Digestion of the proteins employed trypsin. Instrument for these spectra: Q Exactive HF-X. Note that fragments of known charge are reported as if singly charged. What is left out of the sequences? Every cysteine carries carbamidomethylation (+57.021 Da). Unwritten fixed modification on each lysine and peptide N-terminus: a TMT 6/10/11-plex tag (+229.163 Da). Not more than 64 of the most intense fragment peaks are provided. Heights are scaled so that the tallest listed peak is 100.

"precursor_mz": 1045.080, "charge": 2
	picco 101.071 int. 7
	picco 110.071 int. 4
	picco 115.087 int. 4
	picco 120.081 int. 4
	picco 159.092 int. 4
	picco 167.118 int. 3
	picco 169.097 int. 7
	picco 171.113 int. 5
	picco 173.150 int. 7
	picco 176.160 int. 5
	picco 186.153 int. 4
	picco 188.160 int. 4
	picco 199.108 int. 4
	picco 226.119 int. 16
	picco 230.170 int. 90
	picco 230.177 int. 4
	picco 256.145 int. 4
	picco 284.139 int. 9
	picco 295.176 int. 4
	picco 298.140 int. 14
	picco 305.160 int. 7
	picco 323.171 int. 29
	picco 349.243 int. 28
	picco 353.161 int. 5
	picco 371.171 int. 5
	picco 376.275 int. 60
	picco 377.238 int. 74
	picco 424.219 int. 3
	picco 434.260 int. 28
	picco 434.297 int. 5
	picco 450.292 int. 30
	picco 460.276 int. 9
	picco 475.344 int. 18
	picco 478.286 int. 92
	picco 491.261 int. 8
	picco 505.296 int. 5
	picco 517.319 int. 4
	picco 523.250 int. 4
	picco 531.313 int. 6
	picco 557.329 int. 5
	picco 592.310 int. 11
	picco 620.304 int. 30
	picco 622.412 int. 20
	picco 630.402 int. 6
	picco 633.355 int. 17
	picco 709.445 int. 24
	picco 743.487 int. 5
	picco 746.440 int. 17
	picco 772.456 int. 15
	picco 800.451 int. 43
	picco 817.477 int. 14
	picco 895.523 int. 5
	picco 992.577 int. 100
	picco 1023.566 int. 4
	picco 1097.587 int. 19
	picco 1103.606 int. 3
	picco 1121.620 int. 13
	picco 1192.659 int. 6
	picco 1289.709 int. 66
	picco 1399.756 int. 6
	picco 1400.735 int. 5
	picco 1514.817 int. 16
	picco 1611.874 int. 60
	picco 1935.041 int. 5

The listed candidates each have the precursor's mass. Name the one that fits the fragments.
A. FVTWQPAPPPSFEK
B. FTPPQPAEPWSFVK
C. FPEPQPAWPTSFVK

The answer is B, FTPPQPAEPWSFVK.

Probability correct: 99%
Fragment annotation:
992.577 y6+
478.286 b2+
230.170 intact tag
377.238 b1+
1289.709 y9+
376.275 y1+
1611.874 y12+
800.451 b5+
450.292 a2+
620.304 int(PPQPAE)
323.171 int(PPQ)
349.243 a1+
709.445 y4+
622.412 y3+
1097.587 b8+
475.344 y2+
1514.817 y11+
226.119 int(PQ)
772.456 a5+
298.140 int(PAE)
1121.620 y7+
460.276 b2-H2O+
284.139 int(PW)
491.261 int(PPQPA)
169.097 int(PA)
101.071 imm Q
1192.659 y8+
1399.756 y10-H2O+
371.171 int(PWS)
895.523 y5+
171.113 int(TP-CO)
353.161 int(PWS-H2O)
557.329 b3-H2O+
1400.735 y10-NH3+
256.145 int(PW-CO)
120.081 imm F
523.250 int(PQPAE)
159.092 imm W
199.108 int(TP)
424.219 int(TPPQ)
1103.606 y7-H2O+